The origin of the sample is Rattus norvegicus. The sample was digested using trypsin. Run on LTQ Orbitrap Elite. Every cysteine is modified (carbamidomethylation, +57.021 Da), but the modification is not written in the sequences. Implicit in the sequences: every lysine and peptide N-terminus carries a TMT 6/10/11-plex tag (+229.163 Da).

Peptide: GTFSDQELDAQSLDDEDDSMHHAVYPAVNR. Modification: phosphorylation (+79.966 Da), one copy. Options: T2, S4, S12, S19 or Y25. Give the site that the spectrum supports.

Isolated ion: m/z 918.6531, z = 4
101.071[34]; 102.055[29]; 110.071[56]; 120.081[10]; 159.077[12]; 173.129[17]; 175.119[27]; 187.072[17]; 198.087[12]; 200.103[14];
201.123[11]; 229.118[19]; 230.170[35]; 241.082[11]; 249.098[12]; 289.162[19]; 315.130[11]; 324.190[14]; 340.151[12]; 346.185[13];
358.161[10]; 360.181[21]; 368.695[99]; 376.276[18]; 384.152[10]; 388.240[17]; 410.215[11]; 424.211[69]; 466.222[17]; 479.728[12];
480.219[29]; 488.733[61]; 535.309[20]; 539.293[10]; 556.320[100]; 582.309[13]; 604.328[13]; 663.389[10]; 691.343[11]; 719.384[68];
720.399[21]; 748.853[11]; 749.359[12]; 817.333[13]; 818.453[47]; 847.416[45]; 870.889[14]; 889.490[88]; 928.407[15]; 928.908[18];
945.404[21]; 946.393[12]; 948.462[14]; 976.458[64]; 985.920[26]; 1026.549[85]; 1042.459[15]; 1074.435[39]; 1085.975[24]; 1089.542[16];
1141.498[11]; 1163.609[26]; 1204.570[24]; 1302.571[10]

Site assignment: S4 (GTFS(+79.97)DQELDAQSLDDEDDSMHHAVYPAVNR). Agreement with b2 at 388.240 and b3 at 535.309 is found for S4 but not for T2. The assignment to S4 agrees with b7 at 1074.435 and y19²⁺ at 1085.975, while the assignment to S12 does not. y17²⁺ at 985.920, b7 at 1074.435 and y19²⁺ at 1085.975: consistent with S4, not with S19.

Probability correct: 0.99
Matched peaks: y5 at 556.320; y8 at 889.490; y9 at 1026.549; y6 at 719.384; b7-H3PO4 at 976.458; Imm-H at 110.071; y7 at 818.453; b6-H3PO4 at 847.416; b7 at 1074.435; cleaved tag at 230.170; Imm-Q at 101.071; Imm-E at 102.055; y1 at 175.119; y17²⁺ at 985.920; y10 at 1163.609; y19²⁺ at 1085.975; b9-H3PO4 at 1204.570; b3 at 535.309; int LD at 229.118; y2 at 289.162; y16²⁺+i at 928.908; b2 at 388.240; int SL-CO at 173.129; int DA at 187.072; b8-H3PO4 at 1089.542; y18²⁺ at 1042.459; y16²⁺ at 928.407; int AQ at 200.103; y15²⁺ at 870.889; b4-H3PO4 at 604.328; b5 at 817.333; y10²⁺ at 582.309; int ELD-H2O at 340.151; int DA-CO at 159.077; y13²⁺+i at 749.359; y13²⁺ at 748.853; int DAQ at 315.130; y20-NH3²⁺ at 1141.498; y12²⁺ at 691.343; int SL at 201.123; Imm-F at 120.081; y5-NH3 at 539.293; int ELD at 358.161